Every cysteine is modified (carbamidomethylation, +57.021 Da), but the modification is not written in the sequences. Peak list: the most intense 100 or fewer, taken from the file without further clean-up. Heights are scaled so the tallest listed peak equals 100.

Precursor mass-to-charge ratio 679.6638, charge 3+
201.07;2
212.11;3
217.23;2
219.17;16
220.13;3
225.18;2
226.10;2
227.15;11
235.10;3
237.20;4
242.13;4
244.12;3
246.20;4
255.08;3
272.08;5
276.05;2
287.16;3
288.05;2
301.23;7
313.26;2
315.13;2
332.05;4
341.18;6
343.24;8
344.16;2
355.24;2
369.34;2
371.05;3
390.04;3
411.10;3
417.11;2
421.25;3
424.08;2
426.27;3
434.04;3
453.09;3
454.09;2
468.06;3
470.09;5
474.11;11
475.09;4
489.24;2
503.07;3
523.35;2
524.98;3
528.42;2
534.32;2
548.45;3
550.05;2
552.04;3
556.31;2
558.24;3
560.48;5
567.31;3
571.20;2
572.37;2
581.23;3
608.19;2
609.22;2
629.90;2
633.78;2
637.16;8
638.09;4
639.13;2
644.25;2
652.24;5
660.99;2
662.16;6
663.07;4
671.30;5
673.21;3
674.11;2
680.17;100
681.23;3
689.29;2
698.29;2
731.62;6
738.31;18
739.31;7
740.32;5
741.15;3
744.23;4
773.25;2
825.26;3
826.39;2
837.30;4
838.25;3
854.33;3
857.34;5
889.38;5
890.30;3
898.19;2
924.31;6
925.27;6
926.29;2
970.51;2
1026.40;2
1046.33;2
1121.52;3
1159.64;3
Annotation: 272.08 is y2 | 343.24 is y3 | 474.11 is y4 | 637.16 is y5 | 738.31 is y6 | 837.30 is y7 | 924.31 is y8 | 332.05 is b3 | 558.24 is b5 | 255.08 is y2-NH3 | 411.10 is b4-H2O | 475.09 is y4 isotope | 638.09 is y5 isotope | 739.31 is y6 isotope
ID: FALPEPENNTSVTYMAPR (0.99)
Calculated monoisotopic mass: 2035.9673 Da; Mass error: +1.1 ppm; Species: Bacillus subtilis

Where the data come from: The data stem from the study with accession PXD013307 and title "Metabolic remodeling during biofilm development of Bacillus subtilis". The sample was taken from Bacillus subtilis subsp. subtilis NCIB 3610 = ATCC 6051 = DSM 10. Digest: trypsin. Dissociation method: HCD. MS2 resolution: low (0.5 m/z tolerance).